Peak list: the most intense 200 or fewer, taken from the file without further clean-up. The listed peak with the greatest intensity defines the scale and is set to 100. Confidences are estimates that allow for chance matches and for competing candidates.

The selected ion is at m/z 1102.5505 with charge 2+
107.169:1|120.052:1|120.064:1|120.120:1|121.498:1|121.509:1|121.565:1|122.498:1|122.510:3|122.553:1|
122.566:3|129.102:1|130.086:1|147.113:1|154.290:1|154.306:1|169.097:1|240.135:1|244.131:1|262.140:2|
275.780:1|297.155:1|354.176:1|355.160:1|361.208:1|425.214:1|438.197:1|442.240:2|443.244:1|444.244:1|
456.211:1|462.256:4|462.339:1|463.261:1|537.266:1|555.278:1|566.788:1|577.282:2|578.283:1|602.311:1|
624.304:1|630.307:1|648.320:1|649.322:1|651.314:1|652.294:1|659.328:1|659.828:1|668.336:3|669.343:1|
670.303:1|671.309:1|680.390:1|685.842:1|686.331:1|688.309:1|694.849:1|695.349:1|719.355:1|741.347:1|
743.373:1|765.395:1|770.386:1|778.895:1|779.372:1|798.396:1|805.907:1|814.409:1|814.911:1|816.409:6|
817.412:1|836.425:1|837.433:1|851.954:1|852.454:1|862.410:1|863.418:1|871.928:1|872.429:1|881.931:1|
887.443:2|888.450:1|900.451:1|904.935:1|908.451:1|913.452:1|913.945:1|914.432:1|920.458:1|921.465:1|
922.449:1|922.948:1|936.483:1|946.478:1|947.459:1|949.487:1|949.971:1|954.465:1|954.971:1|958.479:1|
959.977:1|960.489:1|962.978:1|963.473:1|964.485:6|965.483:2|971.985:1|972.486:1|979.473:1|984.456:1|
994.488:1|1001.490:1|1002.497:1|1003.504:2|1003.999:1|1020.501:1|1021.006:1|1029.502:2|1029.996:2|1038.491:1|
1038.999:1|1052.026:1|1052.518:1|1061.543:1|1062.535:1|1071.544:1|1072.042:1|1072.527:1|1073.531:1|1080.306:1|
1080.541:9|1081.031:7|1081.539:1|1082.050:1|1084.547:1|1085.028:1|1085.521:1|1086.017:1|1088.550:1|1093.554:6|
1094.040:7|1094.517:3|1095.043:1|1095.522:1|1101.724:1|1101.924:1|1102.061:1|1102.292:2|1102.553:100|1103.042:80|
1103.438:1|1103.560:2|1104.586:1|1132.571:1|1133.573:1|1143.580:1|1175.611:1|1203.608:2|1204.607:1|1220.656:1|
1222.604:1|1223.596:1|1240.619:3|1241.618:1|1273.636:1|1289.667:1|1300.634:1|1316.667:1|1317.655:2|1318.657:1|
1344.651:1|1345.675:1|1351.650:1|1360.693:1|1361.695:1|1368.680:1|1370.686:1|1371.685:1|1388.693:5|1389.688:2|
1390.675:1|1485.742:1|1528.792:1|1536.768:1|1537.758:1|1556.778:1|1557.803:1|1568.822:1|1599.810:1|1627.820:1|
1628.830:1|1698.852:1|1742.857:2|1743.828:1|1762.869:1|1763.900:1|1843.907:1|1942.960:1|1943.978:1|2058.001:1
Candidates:
1. TPSRPEPAQPAANAPAADTVDK, probability 99%
Modified residues: none; Molecular formula: C93H150N28O34; Bond coverage: 20 of 21; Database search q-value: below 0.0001; From protein: Uncharacterized protein (Amuc_0174, B2ULX4); Order not fixed by the main ion series: P5-E6
Interpreted peaks: 1102.55 = prec^2 | 1094.04 = prec-NH3^2 | 816.41 = y8 | 964.49 = b9 | 1093.55 = prec-H2O^2 | 1388.69 = b14 | 462.26 = y4 | 1240.62 = y13 | 668.34 = b6 | 1029.50 = b21^2 | 1389.69 = b14 M+1 | 262.14 = y2 | 1317.66 = b13 | 577.28 = y5 | 965.48 = b9 M+1 | 1030.00 = b21^2 M+1 | 1742.86 = b18 | 1003.50 = y20^2 | 442.24 = b4 | 887.44 = y9 | 1203.61 = b12 | 648.32 = y6 | 1241.62 = y13 M+1 | 694.85 = b14^2 | 817.41 = y8 M+1 | 1536.77 = y16 | 1132.57 = b11 | 1072.53 = y11 | 1001.49 = y10 | 1360.69 = a14 | 922.45 = b19^2 | 361.21 = y3 | 836.43 = b8 | 1004.00 = y20^2 M+1 | 971.99 = b20^2 | 1556.78 = b16 | 913.45 = b19-H2O^2 | 147.11 = y1 | 355.16 = int. PAAD | 1318.66 = b13 M+1 | 972.49 = b20^2 M+1 | 1204.61 = b12 M+1 | 1537.76 = y16 M+1 | 963.47 = b20-H2O^2 M+1 | 1627.82 = b17 | 962.98 = b20-H2O^2 | 798.40 = y8-H2O | 922.95 = b19^2 M+1 | 1052.03 = y21^2 | 669.34 = b6 M+1 | 959.98 = y19^2 | 695.35 = b14^2 M+1 | 778.90 = b16^2 | 425.21 = b4-NH3 | 863.42 = b18-NH3^2 | 871.93 = b18^2 | 1133.57 = b11 M+1 | 888.45 = y9 M+1 | 463.26 = y4 M+1 | 1628.83 = b17 M+1 | 1361.70 = a14 M+1 | 1762.87 = y18 | 456.21 = int. PAADT | 240.14 = int. PAA | 814.41 = b17^2 | 872.43 = b18^2 M+1 | 1222.60 = y13-H2O | 1073.53 = y11 M+1 | 555.28 = int. PAADTV | 659.33 = b13^2 | 1021.01 = b21-H2O^2 M+1 | 129.10 = y1-H2O | 1002.50 = y10 M+1 | 719.36 = y7 | 130.09 = y1-NH3 | 1351.65 = y14-NH3 | 1175.61 = a12 | 814.91 = b17^2 M+1 | 1942.96 = b20 | 1843.91 = b19 | 837.43 = b8 M+1 | 881.93 = y18^2 | 1368.68 = y14 | 1061.54 = b10 | 1371.69 = b14-H2O M+1 | 443.24 = b4 M+1 | 1020.50 = b21-H2O^2 | 244.13 = y2-H2O | 1943.98 = b20 M+1 | 984.46 = y10-NH3 | 169.10 = int. PA | 994.49 = y20-H2O^2 | 1104.59 = a11 | 685.84 = b14-H2O^2 | 1300.63 = b13-NH3 | 947.46 = b9-NH3 | 354.18 = int. PAAN | 649.32 = y6 M+1 | 578.28 = y5 M+1 | 686.33 = b14-NH3^2 | 805.91 = b17-NH3^2 | 2058.00 = b21 | 651.31 = b6-NH3 | 1289.67 = a13 | 602.31 = b12^2 | 743.37 = b15^2 | 1370.69 = b14-H2O | 659.83 = b13^2 M+1 | 566.79 = b11^2 | 770.39 = b16-NH3^2 | 765.40 = b7 | 1528.79 = a16 | 630.31 = y6-H2O | 297.16 = int. PAQ | 444.24 = y4-H2O | 946.48 = b9-H2O | 1485.74 = b15

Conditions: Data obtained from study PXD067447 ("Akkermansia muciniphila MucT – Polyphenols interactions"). Sample species: Akkermansia muciniphila ATCC BAA-835. Recorded for this sample: strain: MucT (ATCC BAA-835); material: cells; medium: basal medium; treatment: vehicle control; time: 21 h. Enzyme: trypsin. Setup: Orbitrap Exploris 480, HCD.